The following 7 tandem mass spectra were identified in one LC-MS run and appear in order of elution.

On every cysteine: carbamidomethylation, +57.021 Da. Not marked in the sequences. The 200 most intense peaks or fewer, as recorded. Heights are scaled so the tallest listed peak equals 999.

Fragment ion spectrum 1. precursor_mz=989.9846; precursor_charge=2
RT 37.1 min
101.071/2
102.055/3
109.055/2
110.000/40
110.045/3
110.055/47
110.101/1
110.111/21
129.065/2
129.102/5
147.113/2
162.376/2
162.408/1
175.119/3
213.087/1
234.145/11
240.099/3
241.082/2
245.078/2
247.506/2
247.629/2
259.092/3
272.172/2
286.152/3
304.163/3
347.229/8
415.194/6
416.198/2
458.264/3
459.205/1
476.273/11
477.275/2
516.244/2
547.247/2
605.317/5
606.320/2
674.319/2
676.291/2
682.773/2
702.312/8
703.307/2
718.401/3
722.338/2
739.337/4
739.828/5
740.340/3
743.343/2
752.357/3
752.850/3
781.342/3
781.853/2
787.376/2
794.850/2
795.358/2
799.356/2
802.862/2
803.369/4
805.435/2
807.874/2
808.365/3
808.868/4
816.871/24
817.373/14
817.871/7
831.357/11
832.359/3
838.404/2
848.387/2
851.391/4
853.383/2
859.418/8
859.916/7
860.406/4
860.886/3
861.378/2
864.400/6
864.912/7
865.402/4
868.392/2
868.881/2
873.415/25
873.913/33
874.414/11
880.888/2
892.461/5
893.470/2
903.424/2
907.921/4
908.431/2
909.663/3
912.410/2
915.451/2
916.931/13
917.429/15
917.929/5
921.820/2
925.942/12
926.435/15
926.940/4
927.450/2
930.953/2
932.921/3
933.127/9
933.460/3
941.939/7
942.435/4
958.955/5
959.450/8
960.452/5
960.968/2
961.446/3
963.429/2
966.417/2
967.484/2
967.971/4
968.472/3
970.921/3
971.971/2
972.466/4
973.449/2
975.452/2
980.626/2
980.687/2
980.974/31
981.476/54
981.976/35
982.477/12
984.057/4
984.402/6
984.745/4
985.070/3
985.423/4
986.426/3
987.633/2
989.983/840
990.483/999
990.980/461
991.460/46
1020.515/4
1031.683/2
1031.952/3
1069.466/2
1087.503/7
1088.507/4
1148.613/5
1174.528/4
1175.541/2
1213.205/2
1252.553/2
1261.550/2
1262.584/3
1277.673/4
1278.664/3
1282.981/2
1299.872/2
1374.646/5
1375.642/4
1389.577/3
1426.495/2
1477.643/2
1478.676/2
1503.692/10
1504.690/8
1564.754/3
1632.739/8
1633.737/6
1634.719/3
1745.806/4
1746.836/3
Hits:
- REETGEEKQSSLEEISK (0.99)
Modifications: none; Molecular formula: C80H135N23O35; Bond coverage: 14 of 16; Measured neutral mass: 1977.955 Da
Peak labels:
990.483 precursor++ M+1
989.983 precursor++
990.980 precursor++ M+2
981.476 precursor-NH3++
981.976 precursor-NH3++ M+1
873.913 b15++ M+1
980.974 precursor-H2O++
873.415 b15++
816.871 b14++
917.429 b16++ M+1
817.373 b14++ M+1
916.931 b16++
982.477 precursor-NH3++ M+2
831.357 b7
874.414 b15++ M+2
476.273 y4
234.145 y2
1503.692 b13
1632.739 b14
347.229 y3
702.312 b6
1504.690 b13 M+1
959.450 b8
817.871 b14++ M+2
864.912 b15-NH3++
1087.503 b9
1633.737 b14 M+1
415.194 b3
864.400 b15-H2O++
892.461 y8
129.102 y1-H2O
960.452 b8 M+1
1374.646 b12
1148.613 y10
605.317 y5
917.929 b16++ M+2
1277.673 y11
907.921 b16-H2O++
1020.515 y9
1375.642 b12 M+1
808.868 b14-NH3++ M+1
1088.507 b9 M+1
1174.528 b10
1745.806 b15
808.365 b14-NH3++
832.359 b7 M+1
102.055 immonium E
286.152 b2
718.401 y6
1564.754 y14
458.264 y4-H2O
259.092 int EE
752.357 b13++
807.874 b14-H2O++
516.244 b4
147.113 y1
1175.541 b10 M+1
1261.550 b11
241.082 int EE-H2O
606.320 y5 M+1
893.470 y8 M+1
903.424 y16-NH3++
743.343 b13-H2O++
805.435 y7
101.071 immonium Q
838.404 y15-H2O++
416.198 b3 M+1
477.275 y4 M+1

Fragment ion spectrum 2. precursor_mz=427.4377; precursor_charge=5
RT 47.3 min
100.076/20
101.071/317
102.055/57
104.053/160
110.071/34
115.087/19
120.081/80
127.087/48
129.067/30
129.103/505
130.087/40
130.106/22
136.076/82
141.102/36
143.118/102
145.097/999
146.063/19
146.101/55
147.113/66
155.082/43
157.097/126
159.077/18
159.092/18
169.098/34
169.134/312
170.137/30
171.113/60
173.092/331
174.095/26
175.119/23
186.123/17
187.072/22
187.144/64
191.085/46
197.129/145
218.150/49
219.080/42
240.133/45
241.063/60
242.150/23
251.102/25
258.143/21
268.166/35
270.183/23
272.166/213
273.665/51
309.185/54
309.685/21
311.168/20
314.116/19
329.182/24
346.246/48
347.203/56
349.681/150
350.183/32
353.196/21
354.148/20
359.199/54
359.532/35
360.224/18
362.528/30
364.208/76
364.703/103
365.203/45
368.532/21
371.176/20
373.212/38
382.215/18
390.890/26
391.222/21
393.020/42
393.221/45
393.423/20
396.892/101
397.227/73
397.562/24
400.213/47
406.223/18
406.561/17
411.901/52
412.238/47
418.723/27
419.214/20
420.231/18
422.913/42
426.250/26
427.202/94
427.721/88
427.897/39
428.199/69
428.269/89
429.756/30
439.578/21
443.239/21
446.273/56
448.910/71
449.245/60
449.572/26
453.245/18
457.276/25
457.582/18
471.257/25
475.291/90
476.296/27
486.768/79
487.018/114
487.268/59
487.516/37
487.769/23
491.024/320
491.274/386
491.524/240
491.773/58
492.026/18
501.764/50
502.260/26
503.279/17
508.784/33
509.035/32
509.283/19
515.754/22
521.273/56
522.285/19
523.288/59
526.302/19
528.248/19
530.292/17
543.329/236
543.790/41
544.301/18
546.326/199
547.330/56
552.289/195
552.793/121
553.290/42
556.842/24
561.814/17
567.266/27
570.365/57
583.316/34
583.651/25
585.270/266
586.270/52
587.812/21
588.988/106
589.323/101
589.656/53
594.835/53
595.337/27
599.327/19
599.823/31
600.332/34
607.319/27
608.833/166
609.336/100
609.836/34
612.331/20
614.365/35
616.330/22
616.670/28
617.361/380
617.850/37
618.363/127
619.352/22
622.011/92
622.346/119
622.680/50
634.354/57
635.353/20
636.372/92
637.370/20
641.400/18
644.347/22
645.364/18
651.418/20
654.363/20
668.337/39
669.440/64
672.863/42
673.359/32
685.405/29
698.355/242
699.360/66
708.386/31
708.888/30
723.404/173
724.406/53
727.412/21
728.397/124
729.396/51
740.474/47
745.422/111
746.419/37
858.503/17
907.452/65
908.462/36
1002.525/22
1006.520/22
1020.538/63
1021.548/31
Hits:
- TAPVAEKAKDYTLQAAEKAK (0.99)
Modifications: none; Molecular formula: C94H157N25O31; Bond coverage: 13 of 19; Measured neutral mass: 2132.152 Da
Peak labels:
145.097 a2
129.103 y1-H2O
617.361 y6
173.092 b2
101.071 immonium Q
546.326 y5
618.363 y6 M+1
728.397 y7-NH3
622.346 y17+++ M+1
745.422 y7
588.988 y16+++
364.703 y7-NH3++
589.323 y16+++ M+1
622.011 y17+++
475.291 y4
136.076 immonium Y
364.208 y7-H2O++
147.113 y1
102.055 immonium E
547.330 y5 M+1
146.101 a2 M+1
309.185 y6++
589.656 y16+++ M+2
273.665 y5++
729.396 y7-NH3 M+1
622.680 y17+++ M+2
218.150 y2
346.246 y3
365.203 y7-NH3++ M+1
393.221 y18^5 M+1
155.082 b2-H2O
393.020 y18^5
130.087 y1-NH3
373.212 y7++
746.419 y7 M+1
268.166 int APV
600.332 y6-NH3
429.756 y8++
476.296 y4 M+1
174.095 b2 M+1
457.276 y4-H2O
329.182 int AEK
242.150 a3
130.106 y1-H2O M+1
309.685 y6++ M+1
727.412 y7-H2O
587.812 b11++
654.363 y18+++
393.423 y18^5 M+2
561.814 y10++
858.503 y8

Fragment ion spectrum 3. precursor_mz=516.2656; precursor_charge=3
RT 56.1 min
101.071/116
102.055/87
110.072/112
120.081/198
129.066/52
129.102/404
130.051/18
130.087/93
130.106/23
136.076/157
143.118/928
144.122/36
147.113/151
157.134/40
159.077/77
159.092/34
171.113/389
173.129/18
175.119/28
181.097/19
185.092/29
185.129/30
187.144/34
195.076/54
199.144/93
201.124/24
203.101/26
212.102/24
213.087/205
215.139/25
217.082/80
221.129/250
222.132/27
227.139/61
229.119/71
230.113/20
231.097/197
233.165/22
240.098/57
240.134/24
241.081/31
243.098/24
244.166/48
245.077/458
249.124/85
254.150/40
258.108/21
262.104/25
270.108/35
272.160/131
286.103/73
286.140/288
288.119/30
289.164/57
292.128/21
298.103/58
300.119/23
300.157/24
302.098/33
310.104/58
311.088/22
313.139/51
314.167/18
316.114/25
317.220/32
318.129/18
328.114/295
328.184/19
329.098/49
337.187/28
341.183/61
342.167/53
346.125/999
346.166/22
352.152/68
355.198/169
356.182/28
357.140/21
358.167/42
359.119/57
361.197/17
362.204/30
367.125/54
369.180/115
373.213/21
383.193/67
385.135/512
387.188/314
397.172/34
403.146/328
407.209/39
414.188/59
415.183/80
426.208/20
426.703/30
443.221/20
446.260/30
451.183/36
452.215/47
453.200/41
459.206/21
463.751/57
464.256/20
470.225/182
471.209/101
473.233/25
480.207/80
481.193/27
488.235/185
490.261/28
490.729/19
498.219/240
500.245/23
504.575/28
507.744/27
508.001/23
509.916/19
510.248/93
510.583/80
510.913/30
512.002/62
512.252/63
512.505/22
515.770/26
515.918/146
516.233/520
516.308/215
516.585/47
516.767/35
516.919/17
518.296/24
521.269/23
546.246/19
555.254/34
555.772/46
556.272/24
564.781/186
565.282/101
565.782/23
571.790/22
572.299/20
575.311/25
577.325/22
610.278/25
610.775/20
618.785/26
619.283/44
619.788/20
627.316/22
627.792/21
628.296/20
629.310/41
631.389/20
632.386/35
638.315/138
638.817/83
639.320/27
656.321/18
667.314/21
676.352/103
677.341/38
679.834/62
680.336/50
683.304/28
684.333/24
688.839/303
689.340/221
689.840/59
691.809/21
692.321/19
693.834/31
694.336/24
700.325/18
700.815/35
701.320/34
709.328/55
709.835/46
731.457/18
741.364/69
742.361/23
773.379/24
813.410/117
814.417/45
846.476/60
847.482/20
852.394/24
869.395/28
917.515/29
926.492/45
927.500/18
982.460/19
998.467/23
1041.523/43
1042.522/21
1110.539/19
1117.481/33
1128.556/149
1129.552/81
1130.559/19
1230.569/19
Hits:
- AVTFSDLHTEEGIK (0.99)
Modifications: none; Molecular formula: C68H107N17O24; Bond coverage: 10 of 13; Measured neutral mass: 1545.775 Da
Peak labels:
143.118 a2
129.102 y1-H2O
171.113 b2
688.839 y12++
689.340 y12++ M+1
120.081 immonium F
564.781 y10++
147.113 y1
1128.556 y10
638.315 y11++
272.160 b3
813.410 y7
110.072 immonium H
676.352 y6
565.282 y10++ M+1
130.087 y1-NH3
102.055 immonium E
638.817 y11++ M+1
1129.552 y10 M+1
679.834 y12-H2O++
689.840 y12++ M+2
298.103 int EEG-H2O
463.751 y8++
680.336 y12-H2O++ M+1
244.166 a3
555.772 y10-H2O++
814.417 y7 M+1
926.492 y8
1041.523 y9
629.310 y11-H2O++
254.150 b3-H2O
407.209 y7++
451.183 int TFSD
144.122 a2 M+1
317.220 y3
446.260 y4
639.320 y11++ M+2
316.114 int EEG
556.272 y10-H2O++ M+1
300.157 int EGI
130.106 y1-H2O M+1
565.782 y10++ M+2
521.269 y9++
1042.522 y9 M+1
464.256 y8++ M+1
1130.559 y10 M+2
1230.569 b11
1110.539 y10-H2O
927.500 y8 M+1

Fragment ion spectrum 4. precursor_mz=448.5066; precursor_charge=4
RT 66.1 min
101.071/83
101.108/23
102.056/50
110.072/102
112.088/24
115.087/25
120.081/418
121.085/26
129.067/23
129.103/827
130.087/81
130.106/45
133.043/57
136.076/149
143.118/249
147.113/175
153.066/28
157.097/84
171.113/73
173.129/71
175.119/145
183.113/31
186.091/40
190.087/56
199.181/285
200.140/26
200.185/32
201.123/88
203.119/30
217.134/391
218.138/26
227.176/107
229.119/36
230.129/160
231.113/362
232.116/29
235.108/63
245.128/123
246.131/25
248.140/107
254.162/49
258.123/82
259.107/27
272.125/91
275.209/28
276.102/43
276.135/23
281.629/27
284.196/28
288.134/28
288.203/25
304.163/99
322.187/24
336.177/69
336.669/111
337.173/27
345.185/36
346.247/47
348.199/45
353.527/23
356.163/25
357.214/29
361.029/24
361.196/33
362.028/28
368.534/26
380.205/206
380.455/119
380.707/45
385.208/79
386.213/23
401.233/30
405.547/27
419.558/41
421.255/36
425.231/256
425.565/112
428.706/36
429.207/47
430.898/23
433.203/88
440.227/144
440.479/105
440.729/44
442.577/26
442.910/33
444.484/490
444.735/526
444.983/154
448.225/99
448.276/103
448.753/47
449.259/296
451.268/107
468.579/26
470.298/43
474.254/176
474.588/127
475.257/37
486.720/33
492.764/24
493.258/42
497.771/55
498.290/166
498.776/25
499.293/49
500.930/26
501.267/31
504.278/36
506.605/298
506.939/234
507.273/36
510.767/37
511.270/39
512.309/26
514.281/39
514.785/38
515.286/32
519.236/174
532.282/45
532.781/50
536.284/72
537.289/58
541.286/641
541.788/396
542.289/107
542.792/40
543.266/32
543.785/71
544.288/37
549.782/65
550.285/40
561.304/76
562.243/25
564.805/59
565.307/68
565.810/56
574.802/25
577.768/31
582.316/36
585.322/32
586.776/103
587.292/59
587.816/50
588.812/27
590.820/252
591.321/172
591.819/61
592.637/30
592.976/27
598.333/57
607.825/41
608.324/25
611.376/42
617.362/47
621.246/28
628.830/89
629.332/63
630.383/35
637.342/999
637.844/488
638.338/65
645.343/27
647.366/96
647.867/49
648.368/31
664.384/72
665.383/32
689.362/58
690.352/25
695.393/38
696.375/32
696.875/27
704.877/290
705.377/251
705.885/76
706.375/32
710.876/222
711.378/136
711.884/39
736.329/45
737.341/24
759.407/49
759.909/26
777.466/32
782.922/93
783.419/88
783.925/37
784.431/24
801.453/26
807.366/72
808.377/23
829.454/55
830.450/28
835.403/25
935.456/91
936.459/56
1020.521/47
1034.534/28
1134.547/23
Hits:
- IIGVDLVSSRFEEAKK (0.99)
Modifications: none; Molecular formula: C80H135N21O25; Bond coverage: 10 of 15; Measured neutral mass: 1789.997 Da
Peak labels:
129.103 y1-H2O
541.286 y9++
120.081 immonium F
541.788 y9++ M+1
704.877 y12++
199.181 a2
590.820 y10++
705.377 y12++ M+1
147.113 y1
591.321 y10++ M+1
498.290 b5
227.176 b2
542.289 y9++ M+2
647.366 y11++
782.922 y14++
272.125 int GVD
783.419 y14++ M+1
130.087 y1-NH3
385.208 int IGVD
705.885 y12++ M+2
591.819 y10++ M+2
497.771 y8++
102.056 immonium E
532.781 y9-H2O++ M+1
647.867 y11++ M+1
499.293 b5 M+1
346.247 y3
532.282 y9-H2O++
130.106 y1-H2O M+1
470.298 a5
611.376 b6
542.792 y9++ M+3
783.925 y14++ M+2
361.196 y9+++
200.185 a2 M+1
648.368 y11++ M+2
275.209 y2
284.196 b3
121.085 immonium F M+1
112.088 immonium R-NH3
784.431 y14++ M+3
386.213 int IGVD M+1
101.108 immonium K
Likely interfering peptide: QFPFPRPPHQKEER (4+, m/z 448.99): y1 175.119, b2 276.135, y2 304.163, y3 433.203, y4 561.304, y5 689.362, y8 1020.521

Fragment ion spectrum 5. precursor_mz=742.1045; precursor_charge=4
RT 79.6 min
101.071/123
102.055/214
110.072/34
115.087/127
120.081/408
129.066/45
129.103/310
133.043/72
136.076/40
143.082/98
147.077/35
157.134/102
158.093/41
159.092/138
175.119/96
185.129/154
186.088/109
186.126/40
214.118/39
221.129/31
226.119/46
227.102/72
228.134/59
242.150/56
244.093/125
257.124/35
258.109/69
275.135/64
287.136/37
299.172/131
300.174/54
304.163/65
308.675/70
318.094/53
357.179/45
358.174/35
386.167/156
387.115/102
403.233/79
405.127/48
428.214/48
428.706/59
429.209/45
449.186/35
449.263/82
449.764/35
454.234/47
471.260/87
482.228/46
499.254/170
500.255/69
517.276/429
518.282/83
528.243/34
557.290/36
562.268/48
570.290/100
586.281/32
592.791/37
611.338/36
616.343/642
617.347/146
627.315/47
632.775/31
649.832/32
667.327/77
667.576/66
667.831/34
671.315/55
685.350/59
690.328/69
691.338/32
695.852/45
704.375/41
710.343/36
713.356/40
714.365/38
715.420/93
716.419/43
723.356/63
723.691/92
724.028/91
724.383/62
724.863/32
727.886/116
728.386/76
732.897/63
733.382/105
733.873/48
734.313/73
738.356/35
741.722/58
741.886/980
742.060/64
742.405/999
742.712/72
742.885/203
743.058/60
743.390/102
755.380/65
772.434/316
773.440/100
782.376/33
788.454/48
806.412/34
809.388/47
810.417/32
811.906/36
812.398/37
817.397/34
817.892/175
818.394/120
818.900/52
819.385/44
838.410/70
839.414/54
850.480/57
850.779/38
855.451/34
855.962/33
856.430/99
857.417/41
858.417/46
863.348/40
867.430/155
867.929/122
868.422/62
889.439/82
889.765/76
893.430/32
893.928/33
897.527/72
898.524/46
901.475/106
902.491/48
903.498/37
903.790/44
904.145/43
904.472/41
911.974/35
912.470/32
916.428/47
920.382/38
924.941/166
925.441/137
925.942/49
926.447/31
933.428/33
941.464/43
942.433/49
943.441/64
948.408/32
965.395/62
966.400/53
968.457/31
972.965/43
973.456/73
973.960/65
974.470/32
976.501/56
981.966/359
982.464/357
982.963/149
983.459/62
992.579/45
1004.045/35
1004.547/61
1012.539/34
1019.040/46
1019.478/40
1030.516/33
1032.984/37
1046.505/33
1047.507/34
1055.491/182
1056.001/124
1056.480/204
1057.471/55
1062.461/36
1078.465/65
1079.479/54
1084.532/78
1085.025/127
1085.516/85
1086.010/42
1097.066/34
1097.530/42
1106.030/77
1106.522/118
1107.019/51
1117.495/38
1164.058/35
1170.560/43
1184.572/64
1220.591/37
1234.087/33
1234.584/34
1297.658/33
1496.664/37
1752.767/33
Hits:
- AADQIAGQTFNDVGRFDEEEGVVNVER (0.99)
Modifications: none; Molecular formula: C125H193N37O47; Bond coverage: 21 of 26; Measured neutral mass: 2964.389 Da
Peak labels:
616.343 y5
517.276 y4
120.081 immonium F
981.966 y17++
982.464 y17++ M+1
772.434 y7
102.055 immonium E
1055.491 y18++
817.892 y14++
499.254 b5
924.941 y16++
386.167 b4
867.430 y15++
185.129 int IA
982.963 y17++ M+2
617.347 y5 M+1
925.441 y16++ M+1
115.087 a2
244.093 int DQ
1056.001 y18++ M+1
101.071 immonium Q
867.929 y15++ M+1
818.394 y14++ M+1
1106.522 y19++ M+1
186.088 int GQ
901.475 y8
157.134 int IA-CO
570.290 b6
773.440 y7 M+1
143.082 b2
175.119 y1
715.420 y6
471.260 a5
518.282 y4 M+1
403.233 y3
1106.030 y19++
973.456 y17-NH3++
308.675 y5++
838.410 b9-H2O
258.109 b3
500.255 b5 M+1
973.960 y17-NH3++ M+1
304.163 y2
755.380 b8
983.459 y17++ M+3
242.150 int QI
839.414 b9-H2O M+1
818.900 y14++ M+2
1107.019 y19++ M+2
925.942 y16++ M+2
428.214 int ADQI
916.428 y16-NH3++
627.315 b7
809.388 y14-NH3++
858.417 y15-H2O++
482.228 b5-NH3
357.179 int DQI
129.066 int AG
972.965 y17-H2O++
716.419 y6 M+1
158.093 y1-NH3
186.126 int VN-CO
214.118 int VN
1117.495 b21-NH3++
287.136 y2-NH3
358.174 a4
257.124 int AGQ
1234.584 y22++ M+1
1030.516 y9
1234.087 y22++
1046.505 y18-H2O++
974.470 y17-NH3++ M+2
968.457 b18++
926.447 y16++ M+3

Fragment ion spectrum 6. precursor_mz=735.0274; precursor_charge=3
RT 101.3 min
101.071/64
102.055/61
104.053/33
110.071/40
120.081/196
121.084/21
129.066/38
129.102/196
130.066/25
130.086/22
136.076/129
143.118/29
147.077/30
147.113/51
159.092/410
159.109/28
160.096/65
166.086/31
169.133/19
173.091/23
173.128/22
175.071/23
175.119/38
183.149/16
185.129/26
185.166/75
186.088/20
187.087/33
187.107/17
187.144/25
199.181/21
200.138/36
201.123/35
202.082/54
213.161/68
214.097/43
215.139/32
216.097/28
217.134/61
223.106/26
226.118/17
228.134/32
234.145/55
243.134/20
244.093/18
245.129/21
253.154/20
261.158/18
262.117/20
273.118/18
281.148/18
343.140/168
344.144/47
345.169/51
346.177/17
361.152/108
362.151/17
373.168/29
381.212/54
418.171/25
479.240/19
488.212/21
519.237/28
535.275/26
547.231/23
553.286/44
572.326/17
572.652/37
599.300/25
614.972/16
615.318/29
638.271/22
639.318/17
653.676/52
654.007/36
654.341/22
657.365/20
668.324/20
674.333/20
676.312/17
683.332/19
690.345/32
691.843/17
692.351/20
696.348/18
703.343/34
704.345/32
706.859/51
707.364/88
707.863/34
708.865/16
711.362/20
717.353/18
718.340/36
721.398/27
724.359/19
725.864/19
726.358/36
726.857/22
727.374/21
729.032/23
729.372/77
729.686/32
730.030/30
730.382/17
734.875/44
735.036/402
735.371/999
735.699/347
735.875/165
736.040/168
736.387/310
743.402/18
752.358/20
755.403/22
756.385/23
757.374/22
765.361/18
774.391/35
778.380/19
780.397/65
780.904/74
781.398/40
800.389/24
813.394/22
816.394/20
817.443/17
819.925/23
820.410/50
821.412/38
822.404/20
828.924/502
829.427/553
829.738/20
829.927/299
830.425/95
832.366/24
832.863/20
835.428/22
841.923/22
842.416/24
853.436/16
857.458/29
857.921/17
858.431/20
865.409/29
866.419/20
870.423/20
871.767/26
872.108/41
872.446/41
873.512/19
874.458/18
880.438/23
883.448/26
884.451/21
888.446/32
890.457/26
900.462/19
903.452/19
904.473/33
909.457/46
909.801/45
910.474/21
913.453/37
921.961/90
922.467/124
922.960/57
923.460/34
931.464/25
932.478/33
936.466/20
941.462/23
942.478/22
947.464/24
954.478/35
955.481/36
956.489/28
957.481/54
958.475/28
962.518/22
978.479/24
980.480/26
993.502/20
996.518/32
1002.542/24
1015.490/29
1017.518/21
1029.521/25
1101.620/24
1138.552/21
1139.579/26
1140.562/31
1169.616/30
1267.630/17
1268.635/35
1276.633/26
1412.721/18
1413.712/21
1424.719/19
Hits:
- SSWWPFGGESKAQFNIFSK (0.99)
Modifications: none; Molecular formula: C105H143N25O28; Bond coverage: 9 of 18; Measured neutral mass: 2202.060 Da
Peak labels:
829.427 y15++ M+1
828.924 y15++
159.092 immonium W
829.927 y15++ M+2
129.102 y1-H2O
120.081 immonium F
343.140 b3-H2O
922.467 y16++ M+1
361.152 b3
830.425 y15++ M+3
921.961 y16++
780.904 y14++ M+1
160.096 immonium W M+1
780.397 y14++
101.071 immonium Q
102.055 immonium E
234.145 y2
381.212 y3
147.113 y1
706.859 y13++
820.410 y15-NH3++
344.144 b3-H2O M+1
913.453 y16-NH3++
147.077 a2
519.237 a4
175.071 b2
819.925 y15-H2O++
547.231 b4
130.086 y1-NH3
755.403 y6
1413.712 y13 M+1
488.212 int PFGGE
121.084 immonium F M+1
262.117 int FGG
1412.721 y13
244.093 int GGE
362.151 b3 M+1

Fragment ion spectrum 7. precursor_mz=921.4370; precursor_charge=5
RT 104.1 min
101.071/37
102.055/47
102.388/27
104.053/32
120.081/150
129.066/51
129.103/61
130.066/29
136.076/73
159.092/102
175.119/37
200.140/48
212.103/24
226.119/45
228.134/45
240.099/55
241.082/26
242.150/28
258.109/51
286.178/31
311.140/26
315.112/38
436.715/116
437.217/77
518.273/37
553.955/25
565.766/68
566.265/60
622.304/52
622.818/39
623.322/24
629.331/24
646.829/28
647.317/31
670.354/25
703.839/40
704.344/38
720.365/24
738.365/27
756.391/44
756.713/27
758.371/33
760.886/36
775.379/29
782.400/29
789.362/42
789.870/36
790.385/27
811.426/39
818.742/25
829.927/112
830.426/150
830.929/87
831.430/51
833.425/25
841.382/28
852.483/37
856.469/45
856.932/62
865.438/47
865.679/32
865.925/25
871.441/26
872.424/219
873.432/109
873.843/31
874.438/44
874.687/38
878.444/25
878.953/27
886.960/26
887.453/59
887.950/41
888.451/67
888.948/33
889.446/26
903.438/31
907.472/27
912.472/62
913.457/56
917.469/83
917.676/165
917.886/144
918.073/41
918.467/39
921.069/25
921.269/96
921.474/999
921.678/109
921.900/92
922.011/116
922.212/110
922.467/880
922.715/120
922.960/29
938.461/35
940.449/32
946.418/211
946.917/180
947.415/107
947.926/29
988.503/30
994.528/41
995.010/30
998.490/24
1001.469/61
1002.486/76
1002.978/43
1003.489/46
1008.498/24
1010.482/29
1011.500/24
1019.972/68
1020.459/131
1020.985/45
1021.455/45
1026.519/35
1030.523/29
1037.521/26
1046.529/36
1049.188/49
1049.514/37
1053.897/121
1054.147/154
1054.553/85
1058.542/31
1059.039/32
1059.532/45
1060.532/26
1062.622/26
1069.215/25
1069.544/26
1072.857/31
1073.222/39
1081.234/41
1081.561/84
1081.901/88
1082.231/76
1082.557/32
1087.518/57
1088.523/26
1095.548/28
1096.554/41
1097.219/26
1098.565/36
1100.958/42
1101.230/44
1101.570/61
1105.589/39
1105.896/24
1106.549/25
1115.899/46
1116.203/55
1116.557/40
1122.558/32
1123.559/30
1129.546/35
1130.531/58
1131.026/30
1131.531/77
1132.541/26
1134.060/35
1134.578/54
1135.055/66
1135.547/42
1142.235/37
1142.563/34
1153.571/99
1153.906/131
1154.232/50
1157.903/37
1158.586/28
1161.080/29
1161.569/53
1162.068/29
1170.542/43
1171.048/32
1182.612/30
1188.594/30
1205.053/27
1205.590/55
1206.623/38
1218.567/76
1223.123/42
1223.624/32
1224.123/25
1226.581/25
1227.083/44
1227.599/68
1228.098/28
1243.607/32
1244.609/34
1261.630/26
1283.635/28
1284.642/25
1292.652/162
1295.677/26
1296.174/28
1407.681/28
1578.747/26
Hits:
- RPSYTNGPQEIYIQQGNGIFGMIFPGCPSTYQEPQESQQR (0.90)
Modifications: only the fixed ones; Molecular formula: C201H300N56O65S2; Bond coverage: 18 of 39; Measured neutral mass: 4602.149 Da
Peak labels:
872.424 y7
946.418 y16++
946.917 y16++ M+1
120.081 immonium F
436.715 y7++
873.432 y7 M+1
947.415 y16++ M+2
437.217 y7++ M+1
1131.531 b10 M+1
1002.486 b18++
136.076 immonium Y
565.766 b10++
1019.972 y17++
888.451 b15++
1001.469 b9
566.265 b10++ M+1
1130.531 b10
622.304 b11++
102.055 immonium E
1227.083 b22++ M+1
874.438 y7 M+2
1170.542 y20++
789.362 y13++
703.839 b12++
315.112 int PGC
704.344 b12++ M+1
518.273 y4
175.119 y1
101.071 immonium Q
789.870 y13++ M+1
1129.546 y9
1244.609 b11 M+1
888.948 b15++ M+1
758.371 b7-H2O
1243.607 b11
104.053 immonium M
1171.048 y20++ M+1
647.317 y5
775.379 y6
1161.080 b21++
889.446 b15++ M+2
1132.541 b10 M+2
1226.581 b22++

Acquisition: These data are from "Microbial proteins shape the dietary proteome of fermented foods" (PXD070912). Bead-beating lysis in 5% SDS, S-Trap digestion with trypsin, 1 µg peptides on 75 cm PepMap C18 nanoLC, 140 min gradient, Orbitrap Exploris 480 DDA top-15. Experimental condition: material: tempeh; extract: SDS lysate, S-Trap tryptic peptides. Proteins were cut into peptides with trypsin. How were the spectra acquired? On Orbitrap Exploris 480, using HCD.